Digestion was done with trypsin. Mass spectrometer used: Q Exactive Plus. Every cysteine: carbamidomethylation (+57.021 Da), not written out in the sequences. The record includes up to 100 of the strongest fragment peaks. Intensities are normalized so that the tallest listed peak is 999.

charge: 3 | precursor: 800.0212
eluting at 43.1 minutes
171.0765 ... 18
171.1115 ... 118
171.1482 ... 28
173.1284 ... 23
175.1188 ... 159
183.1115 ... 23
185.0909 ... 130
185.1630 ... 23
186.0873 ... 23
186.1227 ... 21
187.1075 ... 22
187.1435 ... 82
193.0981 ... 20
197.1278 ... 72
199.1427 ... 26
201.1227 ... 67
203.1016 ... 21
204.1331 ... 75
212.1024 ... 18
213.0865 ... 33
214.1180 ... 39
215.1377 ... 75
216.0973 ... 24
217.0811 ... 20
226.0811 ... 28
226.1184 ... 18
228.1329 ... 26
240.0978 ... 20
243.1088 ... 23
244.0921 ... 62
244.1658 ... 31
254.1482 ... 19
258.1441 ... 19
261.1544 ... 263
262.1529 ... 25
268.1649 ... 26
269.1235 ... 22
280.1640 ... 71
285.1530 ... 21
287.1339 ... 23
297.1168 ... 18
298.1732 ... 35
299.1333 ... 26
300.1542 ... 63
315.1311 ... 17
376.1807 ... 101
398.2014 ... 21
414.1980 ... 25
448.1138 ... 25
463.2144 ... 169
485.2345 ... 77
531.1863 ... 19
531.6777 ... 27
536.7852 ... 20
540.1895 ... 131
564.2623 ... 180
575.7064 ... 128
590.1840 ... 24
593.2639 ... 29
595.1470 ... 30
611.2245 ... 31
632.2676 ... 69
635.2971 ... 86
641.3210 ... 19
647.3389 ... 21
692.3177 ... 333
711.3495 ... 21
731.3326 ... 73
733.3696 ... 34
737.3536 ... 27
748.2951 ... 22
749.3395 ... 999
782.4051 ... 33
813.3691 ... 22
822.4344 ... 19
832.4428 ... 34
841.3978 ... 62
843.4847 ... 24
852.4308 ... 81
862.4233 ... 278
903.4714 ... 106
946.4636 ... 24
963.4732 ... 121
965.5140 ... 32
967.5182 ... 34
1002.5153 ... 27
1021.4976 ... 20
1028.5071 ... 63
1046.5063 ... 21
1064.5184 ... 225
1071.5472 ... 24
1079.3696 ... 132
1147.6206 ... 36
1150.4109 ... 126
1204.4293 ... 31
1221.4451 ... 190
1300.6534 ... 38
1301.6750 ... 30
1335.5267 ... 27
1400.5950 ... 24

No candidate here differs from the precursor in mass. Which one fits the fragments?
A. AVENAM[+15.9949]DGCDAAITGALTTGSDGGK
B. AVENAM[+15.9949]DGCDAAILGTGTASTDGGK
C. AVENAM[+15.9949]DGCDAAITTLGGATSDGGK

C = AVENAM[+15.9949]DGCDAAITTLGGATSDGGK. Counting the matched b and y ions gives 14 for A, 14 for B and 19 for C.

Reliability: 99%
Labelled peaks: y9 (749.3395); y8 (692.3177); y10 (862.4233); y3 (261.1544); y12 (1064.5184); b12 (1221.4451); y6 (564.2623); y5 (463.2144); b10 (1079.3696); TT-H2O internal (185.0909); b11 (1150.4109); y11 (963.4732); b2 (171.1115); y4 (376.1807); y7 (635.2971); IT-CO internal (187.1435); b5 (485.2345); IT internal (215.1377); y2 (204.1331); y9-H2O (731.3326); IT-H2O internal (197.1278); b6 (632.2676); b3 (300.1542); EN internal (244.0921); b12-NH3 (1204.4293); y15-H2O (1301.6750); EN-H2O internal (226.0811); LGG internal (228.1329); b4 (414.1980); DGCD internal (448.1138); EN-CO internal (216.0973); NA internal (186.0873); GGAT internal (287.1339); y2-NH3 (187.1075); TT internal (203.1016); y12-H2O (1046.5063); y2-H2O (186.1227); ENA-H2O internal (297.1168); ENA internal (315.1311)